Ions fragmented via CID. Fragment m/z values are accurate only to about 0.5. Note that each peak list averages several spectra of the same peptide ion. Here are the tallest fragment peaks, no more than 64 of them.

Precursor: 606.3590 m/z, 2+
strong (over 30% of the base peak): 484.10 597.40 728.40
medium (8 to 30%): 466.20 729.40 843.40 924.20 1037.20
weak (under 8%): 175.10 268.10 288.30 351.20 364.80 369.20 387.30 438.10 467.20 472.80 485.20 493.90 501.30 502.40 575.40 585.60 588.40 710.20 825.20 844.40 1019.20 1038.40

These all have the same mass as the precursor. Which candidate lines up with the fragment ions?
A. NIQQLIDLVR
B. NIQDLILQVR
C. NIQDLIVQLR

Selected: A, NIQQLIDLVR. Matched b and y ions: 10 for A, 2 for B and 4 for C.

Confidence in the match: very high
Assignments: 175.10 is y1 | 364.80 is y6^2 | 369.20 is y3-H2O | 387.30 is y3 | 466.20 is b4-H2O | 484.10 is b4 | 502.40 is y4 | 597.40 is precursor-H2O^2 | 728.40 is y6 | 729.40 is y6 13C | 1037.20 is b9